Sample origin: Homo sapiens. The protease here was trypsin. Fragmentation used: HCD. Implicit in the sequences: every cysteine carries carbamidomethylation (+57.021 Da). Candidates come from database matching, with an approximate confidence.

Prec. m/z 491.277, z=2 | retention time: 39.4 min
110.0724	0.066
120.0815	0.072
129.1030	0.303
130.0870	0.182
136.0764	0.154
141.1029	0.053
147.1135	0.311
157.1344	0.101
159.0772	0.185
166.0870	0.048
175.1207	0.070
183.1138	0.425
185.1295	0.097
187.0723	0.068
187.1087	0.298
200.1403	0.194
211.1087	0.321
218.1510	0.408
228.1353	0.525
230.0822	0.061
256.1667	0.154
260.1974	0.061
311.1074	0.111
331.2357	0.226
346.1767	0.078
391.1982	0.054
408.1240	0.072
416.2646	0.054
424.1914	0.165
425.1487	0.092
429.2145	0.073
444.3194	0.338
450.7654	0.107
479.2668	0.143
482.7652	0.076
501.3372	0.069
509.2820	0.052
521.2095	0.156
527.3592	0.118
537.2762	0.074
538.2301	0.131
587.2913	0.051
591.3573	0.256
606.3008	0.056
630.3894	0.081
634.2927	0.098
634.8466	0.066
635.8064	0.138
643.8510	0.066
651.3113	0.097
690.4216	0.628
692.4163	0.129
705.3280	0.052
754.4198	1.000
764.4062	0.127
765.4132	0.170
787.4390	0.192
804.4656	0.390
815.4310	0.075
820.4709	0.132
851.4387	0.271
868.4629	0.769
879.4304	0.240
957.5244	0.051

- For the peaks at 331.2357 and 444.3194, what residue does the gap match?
  The interval measures 113.0837 and matches leucine or isoleucine (L/I), residue mass 113.0841.

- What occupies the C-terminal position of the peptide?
  It is lysine (K).

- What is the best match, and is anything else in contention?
  LNYM[Oxidation]LLAK
Estimated confidence: secure, 99%
Competing matches: none found

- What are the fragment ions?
    129.1030 y1-H2O
  130.0870 y1-NH3
  136.0764 imm(Y)
  147.1135 y1
  157.1344 int LA-CO
  185.1295 int LA
  200.1403 a2
  211.1087 b2-NH3
  218.1510 y2
  228.1353 b2
  311.1074 int YM[Oxidation]
  331.2357 y3
  391.1982 b3
  424.1914 int YM[Oxidation]L
  425.1487 int NYM[Oxidation]
  444.3194 y4
  482.7652 precursor-NH3^2+
  521.2095 b4-NH3
  527.3592 y5-CH4SO
  537.2762 int YM[Oxidation]LL
  538.2301 b4
  591.3573 y5
  634.2927 b5-NH3
  690.4216 y6-CH4SO
  754.4198 y6
  764.4062 b6
  804.4656 y7-CH4SO
  851.4387 y7-NH3
  868.4629 y7

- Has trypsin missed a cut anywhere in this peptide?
  No missed sites.

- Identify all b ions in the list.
  b2, b3, b4 and b6.